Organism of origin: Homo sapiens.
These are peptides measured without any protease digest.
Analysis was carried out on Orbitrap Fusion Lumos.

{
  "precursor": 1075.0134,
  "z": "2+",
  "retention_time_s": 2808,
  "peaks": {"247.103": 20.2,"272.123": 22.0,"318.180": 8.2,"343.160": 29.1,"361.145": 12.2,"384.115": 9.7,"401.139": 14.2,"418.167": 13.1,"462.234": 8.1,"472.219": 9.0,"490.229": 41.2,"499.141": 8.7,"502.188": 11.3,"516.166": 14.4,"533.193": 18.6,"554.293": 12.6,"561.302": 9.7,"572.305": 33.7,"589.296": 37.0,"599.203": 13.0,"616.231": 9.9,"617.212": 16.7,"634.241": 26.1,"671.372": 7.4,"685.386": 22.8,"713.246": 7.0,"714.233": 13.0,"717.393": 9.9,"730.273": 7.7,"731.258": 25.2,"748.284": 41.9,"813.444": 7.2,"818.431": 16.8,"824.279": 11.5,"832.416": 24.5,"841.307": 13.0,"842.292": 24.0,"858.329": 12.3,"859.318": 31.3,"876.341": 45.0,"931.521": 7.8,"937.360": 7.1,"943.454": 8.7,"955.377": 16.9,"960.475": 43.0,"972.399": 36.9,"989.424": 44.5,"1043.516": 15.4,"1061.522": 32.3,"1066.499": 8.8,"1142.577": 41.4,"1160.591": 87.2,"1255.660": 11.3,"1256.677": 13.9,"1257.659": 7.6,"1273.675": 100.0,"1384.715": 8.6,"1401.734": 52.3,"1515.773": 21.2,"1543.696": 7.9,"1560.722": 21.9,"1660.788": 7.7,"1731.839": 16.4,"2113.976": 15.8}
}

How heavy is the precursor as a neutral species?
2148.012 Da, which is the difference m/z − 1.00728 multiplied by 2.

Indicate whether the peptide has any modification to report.
None to report.

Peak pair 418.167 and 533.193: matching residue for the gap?
The gap is 115.026, which matches aspartate (D), residue mass 115.027.

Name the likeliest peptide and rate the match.
GDVAFVKDQTVIQNTDGNNN, probability 99%

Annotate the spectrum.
{"y2+": 247.10, "b3+": 272.12, "VAF internal": 318.18, "b4+": 343.16, "y3+": 361.15, "y4-NH3+": 401.14, "y4+": 418.17, "a5+": 462.23, "b5-H2O+": 472.22, "b5+": 490.23, "y5-NH3+": 516.17, "y5+": 533.19, "a6+": 561.30, "b6+": 589.30, "y6-H2O+": 616.23, "y6-NH3+": 617.21, "y6+": 634.24, "b7+": 717.39, "y7-H2O+": 730.27, "y7-NH3+": 731.26, "y7+": 748.28, "b8+": 832.42, "y8-H2O+": 858.33, "y8-NH3+": 859.32, "y8+": 876.34, "b9-NH3+": 943.45, "b9+": 960.48, "y9-NH3+": 972.40, "y9+": 989.42, "b10-H2O+": 1043.52, "b10+": 1061.52, "precursor-NH3++": 1066.50, "b11-H2O+": 1142.58, "b11+": 1160.59, "b12-H2O+": 1255.66, "b12+": 1273.68, "b13-NH3+": 1384.72, "b13+": 1401.73, "b14+": 1515.77, "y14-NH3+": 1543.70, "y14+": 1560.72, "b16+": 1731.84}

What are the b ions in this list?
b3, b4, b5, b6, b7, b8, b9, b10, b11, b12, b13, b14 and b16.